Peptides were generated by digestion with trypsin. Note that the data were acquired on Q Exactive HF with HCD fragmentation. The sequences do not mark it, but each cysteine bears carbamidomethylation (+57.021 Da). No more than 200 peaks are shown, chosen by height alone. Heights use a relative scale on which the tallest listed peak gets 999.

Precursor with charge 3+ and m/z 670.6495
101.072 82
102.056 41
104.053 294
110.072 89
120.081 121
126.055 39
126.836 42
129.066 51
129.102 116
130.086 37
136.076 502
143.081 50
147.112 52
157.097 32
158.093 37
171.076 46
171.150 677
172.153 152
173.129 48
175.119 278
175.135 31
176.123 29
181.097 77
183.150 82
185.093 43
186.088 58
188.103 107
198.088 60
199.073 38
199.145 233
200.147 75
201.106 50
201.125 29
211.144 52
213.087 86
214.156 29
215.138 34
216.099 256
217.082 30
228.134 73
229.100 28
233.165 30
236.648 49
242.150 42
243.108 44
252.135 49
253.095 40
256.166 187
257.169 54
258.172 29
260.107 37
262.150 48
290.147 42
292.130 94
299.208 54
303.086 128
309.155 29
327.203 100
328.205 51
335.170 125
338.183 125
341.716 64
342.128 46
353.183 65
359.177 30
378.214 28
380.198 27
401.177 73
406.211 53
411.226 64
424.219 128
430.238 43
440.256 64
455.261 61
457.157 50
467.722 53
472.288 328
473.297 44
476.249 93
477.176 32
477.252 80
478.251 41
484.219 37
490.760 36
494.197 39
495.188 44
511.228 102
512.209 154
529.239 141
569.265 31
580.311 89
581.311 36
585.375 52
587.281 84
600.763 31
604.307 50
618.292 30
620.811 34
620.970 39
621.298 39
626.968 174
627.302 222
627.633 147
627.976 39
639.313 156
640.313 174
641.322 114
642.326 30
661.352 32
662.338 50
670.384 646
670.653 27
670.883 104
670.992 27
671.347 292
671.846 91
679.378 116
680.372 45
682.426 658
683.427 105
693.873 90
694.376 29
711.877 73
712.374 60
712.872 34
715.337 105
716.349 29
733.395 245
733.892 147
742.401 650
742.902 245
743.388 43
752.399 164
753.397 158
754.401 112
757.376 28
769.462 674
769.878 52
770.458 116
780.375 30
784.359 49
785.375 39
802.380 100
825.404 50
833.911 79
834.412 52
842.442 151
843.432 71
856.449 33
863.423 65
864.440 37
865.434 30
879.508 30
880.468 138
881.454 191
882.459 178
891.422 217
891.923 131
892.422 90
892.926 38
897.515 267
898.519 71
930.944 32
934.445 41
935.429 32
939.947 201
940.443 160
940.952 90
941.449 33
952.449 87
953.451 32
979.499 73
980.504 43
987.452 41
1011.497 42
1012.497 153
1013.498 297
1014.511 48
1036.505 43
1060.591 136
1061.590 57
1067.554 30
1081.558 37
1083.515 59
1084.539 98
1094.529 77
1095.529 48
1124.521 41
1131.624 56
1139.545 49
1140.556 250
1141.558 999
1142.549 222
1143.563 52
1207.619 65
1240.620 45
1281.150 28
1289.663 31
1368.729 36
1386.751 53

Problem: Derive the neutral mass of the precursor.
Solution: 2008.927 Da, from (m/z − 1.00728) × 3.

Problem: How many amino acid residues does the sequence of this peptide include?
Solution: 16 residues in total.

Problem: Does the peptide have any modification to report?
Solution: Modifications to report: none.

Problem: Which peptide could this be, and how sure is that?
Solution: MPDEDSKIDHYVLEYR
Match confidence: almost certain
Also possible: none

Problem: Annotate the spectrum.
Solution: y1 = 175.12, y2 = 338.18, y4 = 580.31, y5 = 679.38, y6 = 842.44, y7 = 979.50, y8 = 1094.53, y9 = 1207.62, y9(2+) = 604.31, y11(2+) = 711.88, y13(2+) = 833.91, y14(2+) = 891.42, y15(2+) = 939.95, y15(3+) = 626.97, b2 = 229.10, y1-NH3 = 158.09, y15-H2O(2+) = 930.94, a2 = 201.11, p(3+) = 670.65, imm E = 102.06, imm M = 104.05, imm H = 110.07, imm Y = 136.08, y1 M+1 = 176.12, y4 M+1 = 581.31, y15(3+) M+1 = 627.30, y15(3+) M+2 = 627.63, p(3+) M+1 = 670.99, y11(2+) M+1 = 712.37, y11(2+) M+2 = 712.87, y13(2+) M+1 = 834.41, y14(2+) M+1 = 891.92, y14(2+) M+2 = 892.42, y14(2+) M+3 = 892.93, y15(2+) M+1 = 940.44, y15(2+) M+2 = 940.95, y15(2+) M+3 = 941.45, y7 M+1 = 980.50, y8 M+1 = 1095.53
Looks chimeric with: NTNAGAPPGTAYQSPLPLSR/3 at m/z 671.35, with b2 = 216.10, y2 = 262.15, b4 = 401.18, y4 = 472.29, b6 = 529.24, y5 = 585.38, y6 = 682.43, y7 = 769.46, y8 = 897.52, b11 = 952.45, y10 = 1131.62